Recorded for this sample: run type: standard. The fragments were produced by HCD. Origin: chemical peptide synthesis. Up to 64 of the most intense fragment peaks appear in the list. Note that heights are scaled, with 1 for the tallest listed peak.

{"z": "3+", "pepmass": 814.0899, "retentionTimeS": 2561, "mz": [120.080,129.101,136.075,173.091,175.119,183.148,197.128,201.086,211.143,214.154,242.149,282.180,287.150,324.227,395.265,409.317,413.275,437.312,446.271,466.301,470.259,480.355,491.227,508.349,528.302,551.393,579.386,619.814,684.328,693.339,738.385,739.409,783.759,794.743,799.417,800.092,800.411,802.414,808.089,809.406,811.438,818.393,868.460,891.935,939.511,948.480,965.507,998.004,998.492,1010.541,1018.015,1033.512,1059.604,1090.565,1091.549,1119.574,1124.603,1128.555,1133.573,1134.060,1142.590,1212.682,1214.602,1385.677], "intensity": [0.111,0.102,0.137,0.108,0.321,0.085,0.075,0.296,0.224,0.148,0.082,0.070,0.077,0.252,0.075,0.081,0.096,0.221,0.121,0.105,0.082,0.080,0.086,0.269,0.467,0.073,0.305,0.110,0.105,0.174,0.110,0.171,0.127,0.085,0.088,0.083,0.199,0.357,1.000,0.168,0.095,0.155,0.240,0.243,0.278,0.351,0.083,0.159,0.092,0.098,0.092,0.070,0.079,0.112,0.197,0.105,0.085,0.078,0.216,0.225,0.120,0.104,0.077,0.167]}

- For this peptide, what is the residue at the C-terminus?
  Arginine, symbol R.

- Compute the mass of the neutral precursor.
  From (m/z − 1.00728) × 3 we get 2439.248 Da.

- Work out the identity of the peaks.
  Imm-F 120.080
Imm-Y 136.075
EA-CO internal 173.091
y1 175.119
EA internal 201.086
a2 214.154
b2 242.149
y4 446.271
y9-NH3(2+) 470.259
y10(2+) 528.302
b9-H2O(2+) 619.814
b10-H2O(2+) 684.328
b10(2+) 693.339
y13(2+) 738.385
parent-H2O(3+) 808.089
y14-H2O(2+) 809.406
y7-NH3 811.438
y14(2+) 818.393
y8-NH3 868.460
y15(2+) 891.935
y9-NH3 939.511
y16(2+) 948.480
b7 965.507
b16(2+) 998.004
y17-NH3(2+) 1018.015
b17(2+) 1033.512
y18-NH3(2+) 1091.549
b8 1128.555
b19(2+) 1133.573
b10 1385.677

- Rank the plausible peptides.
  1. QLFRLFC(cam)YQEVAGPREALSR	99%

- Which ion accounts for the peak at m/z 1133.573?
  The ion b19(2+) accounts for m/z 1133.573: the first 19 residues (QLFRLFCYQEVAGPREALS), charge 2+.